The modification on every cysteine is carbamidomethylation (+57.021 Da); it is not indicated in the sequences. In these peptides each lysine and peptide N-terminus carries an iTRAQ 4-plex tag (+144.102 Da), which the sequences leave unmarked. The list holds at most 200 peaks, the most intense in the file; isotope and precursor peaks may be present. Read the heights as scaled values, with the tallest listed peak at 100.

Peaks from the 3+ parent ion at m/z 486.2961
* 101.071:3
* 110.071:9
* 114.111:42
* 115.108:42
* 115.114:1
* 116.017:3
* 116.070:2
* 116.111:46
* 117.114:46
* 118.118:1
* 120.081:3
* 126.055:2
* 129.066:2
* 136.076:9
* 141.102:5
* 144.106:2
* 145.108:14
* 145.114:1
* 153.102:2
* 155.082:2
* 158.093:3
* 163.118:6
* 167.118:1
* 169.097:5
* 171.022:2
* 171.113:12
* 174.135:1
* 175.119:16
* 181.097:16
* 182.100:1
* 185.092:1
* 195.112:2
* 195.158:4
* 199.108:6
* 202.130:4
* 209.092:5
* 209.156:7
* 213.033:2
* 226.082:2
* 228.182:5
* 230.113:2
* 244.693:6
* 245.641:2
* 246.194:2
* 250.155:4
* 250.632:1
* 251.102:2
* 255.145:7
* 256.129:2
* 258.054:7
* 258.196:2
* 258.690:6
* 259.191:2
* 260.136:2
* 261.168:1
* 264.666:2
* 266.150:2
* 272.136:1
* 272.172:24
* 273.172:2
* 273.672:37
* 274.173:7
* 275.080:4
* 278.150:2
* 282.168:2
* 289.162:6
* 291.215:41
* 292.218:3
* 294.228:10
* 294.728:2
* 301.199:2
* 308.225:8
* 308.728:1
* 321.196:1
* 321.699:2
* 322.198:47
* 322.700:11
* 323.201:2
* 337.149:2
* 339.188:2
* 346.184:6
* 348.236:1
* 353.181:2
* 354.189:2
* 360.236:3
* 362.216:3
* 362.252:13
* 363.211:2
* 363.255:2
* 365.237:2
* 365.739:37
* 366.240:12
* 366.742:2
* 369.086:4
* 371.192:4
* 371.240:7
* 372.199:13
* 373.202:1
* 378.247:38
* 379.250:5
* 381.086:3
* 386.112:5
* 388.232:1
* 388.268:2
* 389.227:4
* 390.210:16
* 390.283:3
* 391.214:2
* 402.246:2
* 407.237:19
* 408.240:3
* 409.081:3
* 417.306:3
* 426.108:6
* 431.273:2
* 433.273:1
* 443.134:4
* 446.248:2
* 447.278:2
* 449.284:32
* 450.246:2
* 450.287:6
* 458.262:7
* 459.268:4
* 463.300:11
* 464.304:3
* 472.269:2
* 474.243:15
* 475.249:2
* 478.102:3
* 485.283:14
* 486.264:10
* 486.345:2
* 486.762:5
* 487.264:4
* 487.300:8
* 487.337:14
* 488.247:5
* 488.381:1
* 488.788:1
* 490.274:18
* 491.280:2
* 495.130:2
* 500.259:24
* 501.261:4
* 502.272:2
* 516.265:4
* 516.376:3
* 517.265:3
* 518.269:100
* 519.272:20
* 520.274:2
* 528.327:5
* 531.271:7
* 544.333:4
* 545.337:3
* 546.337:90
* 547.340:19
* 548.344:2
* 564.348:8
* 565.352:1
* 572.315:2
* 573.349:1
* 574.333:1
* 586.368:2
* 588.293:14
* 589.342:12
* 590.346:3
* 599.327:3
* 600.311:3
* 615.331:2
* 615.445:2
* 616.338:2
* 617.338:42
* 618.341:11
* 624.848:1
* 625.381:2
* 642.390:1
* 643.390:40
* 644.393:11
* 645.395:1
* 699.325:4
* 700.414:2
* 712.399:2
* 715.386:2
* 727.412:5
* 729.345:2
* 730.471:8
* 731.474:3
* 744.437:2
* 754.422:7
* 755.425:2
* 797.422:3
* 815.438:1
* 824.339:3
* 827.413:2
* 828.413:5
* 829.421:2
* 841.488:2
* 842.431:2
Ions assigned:
114.111,reporter ion
115.108,reporter ion
115.114,reporter ion
116.111,reporter ion
117.114,reporter ion
118.118,reporter ion isotope
136.076,imm Y
145.108,cleaved tag
209.156,b(1)++
258.690,b(2)++
259.191,b(2)++ isotope
273.672,y(4)-H2O++
274.173,y(4)-H2O++ isotope
291.215,y(1)
292.218,y(1) isotope
308.225,b(3)++
308.728,b(3)++ isotope
362.252,y(2)
363.255,y(2) isotope
365.739,b(4)++
366.240,b(4)++ isotope
366.742,b(4)++ 2nd isotope
417.306,b(1)
463.300,y(3)
464.304,y(3) isotope
488.381,a(2)
488.788,b(6)-H2O++
516.376,b(2)
546.337,y(4)-H2O
547.340,y(4)-H2O isotope
548.344,y(4)-H2O 2nd isotope
564.348,y(4)
565.352,y(4) isotope
615.445,b(3)
727.412,y(5)
730.471,b(4)
731.474,b(4) isotope
842.431,y(6)
Peptide: KVVDYTTAK
Certainty: confident, 99%
Other candidates: nothing close
Mass error: +0.2 ppm; Share of listed intensity explained: 35%; Species: Mus musculus; Residues the ladder does not order: none

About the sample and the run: The sample was sourced from Mus musculus. Experimental condition: material: sperm; itraq mix: Cmtm4 knockout and wild type. Digest: trypsin. Measurements were performed with Q Exactive as the instrument.